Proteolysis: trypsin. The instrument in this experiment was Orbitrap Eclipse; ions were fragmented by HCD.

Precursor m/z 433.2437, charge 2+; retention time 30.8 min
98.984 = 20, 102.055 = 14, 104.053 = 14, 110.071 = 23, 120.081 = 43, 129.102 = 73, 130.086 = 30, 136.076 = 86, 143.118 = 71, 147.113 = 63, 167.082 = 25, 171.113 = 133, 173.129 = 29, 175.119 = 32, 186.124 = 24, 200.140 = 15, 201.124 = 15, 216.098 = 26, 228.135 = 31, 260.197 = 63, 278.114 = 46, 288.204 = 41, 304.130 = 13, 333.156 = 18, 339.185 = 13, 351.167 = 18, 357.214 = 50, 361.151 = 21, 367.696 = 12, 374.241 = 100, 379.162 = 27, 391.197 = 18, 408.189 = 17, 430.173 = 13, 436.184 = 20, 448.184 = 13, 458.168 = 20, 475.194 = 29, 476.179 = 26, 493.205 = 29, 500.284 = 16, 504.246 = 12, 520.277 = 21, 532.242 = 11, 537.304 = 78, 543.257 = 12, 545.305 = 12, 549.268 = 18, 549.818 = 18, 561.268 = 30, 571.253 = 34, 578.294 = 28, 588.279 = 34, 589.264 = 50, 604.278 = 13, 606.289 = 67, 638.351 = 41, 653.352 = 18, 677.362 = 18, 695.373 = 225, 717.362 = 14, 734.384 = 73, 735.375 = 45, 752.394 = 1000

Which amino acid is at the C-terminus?
Lysine, symbol K.

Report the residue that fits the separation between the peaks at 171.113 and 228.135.
The gap amounts to 57.022; the matching residue is glycine (G) at residue mass 57.021.

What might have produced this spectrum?
IGGTYNLK (confidence 99%)

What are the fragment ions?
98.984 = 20 [none], 102.055 = 14 [none], 104.053 = 14 [none], 110.071 = 23 [none], 120.081 = 43 [none], 129.102 = 73 [y(1)-H2O], 130.086 = 30 [y(1)-NH3], 136.076 = 86 [immonium Y], 143.118 = 71 [a(2)], 147.113 = 63 [y(1)], 167.082 = 25 [none], 171.113 = 133 [b(2)], 173.129 = 29 [none], 175.119 = 32 [none], 186.124 = 24 [none], 200.140 = 15 [a(3)], 201.124 = 15 [none], 216.098 = 26 [int. GGT], 228.135 = 31 [b(3)], 260.197 = 63 [y(2)], 278.114 = 46 [int. YN], 288.204 = 41 [none], 304.130 = 13 [none], 333.156 = 18 [none], 339.185 = 13 [y(6)-H2O(2+)], 351.167 = 18 [none], 357.214 = 50 [y(3)-NH3], 361.151 = 21 [int. TYN-H2O], 367.696 = 12 [y(7)-H2O(2+)], 374.241 = 100 [y(3)], 379.162 = 27 [int. TYN], 391.197 = 18 [int. YNL], 408.189 = 17 [none], 430.173 = 13 [none], 436.184 = 20 [int. GTYN], 448.184 = 13 [none], 458.168 = 20 [none], 475.194 = 29 [none], 476.179 = 26 [none], 493.205 = 29 [none], 500.284 = 16 [none], 504.246 = 12 [none], 520.277 = 21 [y(4)-NH3], 532.242 = 11 [none], 537.304 = 78 [y(4)], 543.257 = 12 [none], 545.305 = 12 [none], 549.268 = 18 [none], 549.818 = 18 [none], 561.268 = 30 [none], 571.253 = 34 [none], 578.294 = 28 [a(6)], 588.279 = 34 [b(6)-H2O], 589.264 = 50 [b(6)-NH3], 604.278 = 13 [none], 606.289 = 67 [b(6)], 638.351 = 41 [y(5)], 653.352 = 18 [none], 677.362 = 18 [y(6)-H2O], 695.373 = 225 [y(6)], 717.362 = 14 [none], 734.384 = 73 [y(7)-H2O], 735.375 = 45 [y(7)-NH3], 752.394 = 1000 [y(7)]

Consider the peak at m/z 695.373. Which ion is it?
m/z 695.373, ion y(6), the last 6 residues (GTYNLK), charge 1+.

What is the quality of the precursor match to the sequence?
Error +2.7 ppm vs. calculated m/z 433.2425.

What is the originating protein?
Sodium/potassium-transporting ATPase subunit beta (I79_000753, G3GSY1), residues 255 to 262 (not unique: other genes encoding it, 1).